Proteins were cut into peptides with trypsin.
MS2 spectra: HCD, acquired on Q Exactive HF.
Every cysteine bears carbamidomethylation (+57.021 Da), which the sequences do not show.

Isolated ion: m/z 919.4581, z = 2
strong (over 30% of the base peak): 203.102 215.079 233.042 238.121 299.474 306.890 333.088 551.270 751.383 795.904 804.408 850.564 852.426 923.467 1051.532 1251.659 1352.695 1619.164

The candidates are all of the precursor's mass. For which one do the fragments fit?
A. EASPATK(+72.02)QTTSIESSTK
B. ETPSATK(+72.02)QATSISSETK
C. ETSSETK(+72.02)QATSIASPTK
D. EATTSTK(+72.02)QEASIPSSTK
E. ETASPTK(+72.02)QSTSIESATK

B (ETPSATK(+72.02)QATSISSETK). Matched b and y ions stand at 3 for A, 8 for B, 1 for C, 0 for D and 5 for E.

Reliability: probable, 90%
Interpreted peaks: 203.102 [a2] | 551.270 [y5] | 751.383 [y7] | 795.904 [y15-NH3(2+)] | 804.408 [y15(2+)] | 852.426 [y8] | 923.467 [y9] | 1051.532 [y10] | 1251.659 [y11] | 1352.695 [y12]